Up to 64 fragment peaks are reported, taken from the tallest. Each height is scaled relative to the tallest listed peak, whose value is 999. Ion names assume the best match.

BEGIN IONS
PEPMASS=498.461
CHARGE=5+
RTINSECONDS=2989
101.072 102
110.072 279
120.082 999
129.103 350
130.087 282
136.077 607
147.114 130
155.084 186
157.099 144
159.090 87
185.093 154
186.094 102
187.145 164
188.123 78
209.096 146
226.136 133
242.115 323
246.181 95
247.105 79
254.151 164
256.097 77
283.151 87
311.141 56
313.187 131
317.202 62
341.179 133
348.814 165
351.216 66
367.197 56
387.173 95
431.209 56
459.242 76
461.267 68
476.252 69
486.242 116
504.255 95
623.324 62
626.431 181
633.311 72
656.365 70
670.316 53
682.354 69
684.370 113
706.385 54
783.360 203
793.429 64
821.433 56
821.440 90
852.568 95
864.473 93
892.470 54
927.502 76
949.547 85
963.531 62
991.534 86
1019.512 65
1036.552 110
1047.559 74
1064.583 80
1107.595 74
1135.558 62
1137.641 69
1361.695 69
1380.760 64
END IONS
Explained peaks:
- imm F, 120.082
- imm Y, 136.077
- y1-H2O, 129.103
- b3, 242.115
- y1-NH3, 130.087
- imm H, 110.072
- internal PG, 155.084
- internal PGV, 254.151
- b2, 185.093
- a2, 157.099
- b4, 341.179
- a4, 313.187
- y1, 147.114
- b5-H2O, 486.242
- imm Q, 101.072
- y2, 246.181
- b5, 504.255
- y8, 949.547
- b6-H2O, 633.311
- a5, 476.252
- y10, 1137.641
- y12, 1380.760
- internal YF, 311.141
What it could be: {"SPGVYFDQTIDKSTERPLHAVK": "90%"}
Bonds covered: 9 of 21; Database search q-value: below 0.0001; Protein's organism: Corynebacterium glutamicum; Observed mass: 2487.269 Da

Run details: The sample was sourced from Corynebacterium glutamicum ATCC 13032. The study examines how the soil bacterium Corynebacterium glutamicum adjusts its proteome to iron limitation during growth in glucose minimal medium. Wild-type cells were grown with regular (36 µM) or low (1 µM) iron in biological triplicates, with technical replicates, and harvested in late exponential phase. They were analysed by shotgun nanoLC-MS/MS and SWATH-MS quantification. Sample details: strain: ATCC 13032; genotype: wild type; material: cells; medium: glucose minimal medium; time: late exponential phase; treatment: regular iron; dose: 36 µM iron. Digestion enzyme: trypsin. Instrument | TripleTOF 6600.